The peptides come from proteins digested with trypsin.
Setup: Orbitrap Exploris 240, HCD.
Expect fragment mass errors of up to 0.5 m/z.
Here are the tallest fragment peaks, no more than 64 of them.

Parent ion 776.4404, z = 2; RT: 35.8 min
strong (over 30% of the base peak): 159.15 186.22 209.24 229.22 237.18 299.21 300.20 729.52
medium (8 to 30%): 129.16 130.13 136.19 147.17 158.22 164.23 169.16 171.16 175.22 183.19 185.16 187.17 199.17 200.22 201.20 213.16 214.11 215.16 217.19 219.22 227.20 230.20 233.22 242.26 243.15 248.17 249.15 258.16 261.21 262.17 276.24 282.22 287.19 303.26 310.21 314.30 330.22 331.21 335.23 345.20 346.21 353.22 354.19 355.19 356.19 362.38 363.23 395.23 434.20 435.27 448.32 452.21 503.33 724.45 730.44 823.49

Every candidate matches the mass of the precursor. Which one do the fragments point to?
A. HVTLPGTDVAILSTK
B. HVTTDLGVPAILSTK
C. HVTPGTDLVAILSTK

The answer is B, HVTTDLGVPAILSTK. b and y ions matched in the spectrum: 6 for A, 9 for B and 7 for C.

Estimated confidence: near certain, 99%
Assignments: 209.24: a2+ | 237.18: b2+ | 729.52: y7+ | 448.32: y4+ | 823.49: b8+ | 147.17: y1+ | 129.16: y1-H2O+ | 335.23: y3+ | 730.44: y7+ isotope | 310.21: a3+ | 219.22: b2-H2O+ | 248.17: y2+ | 724.45: b7+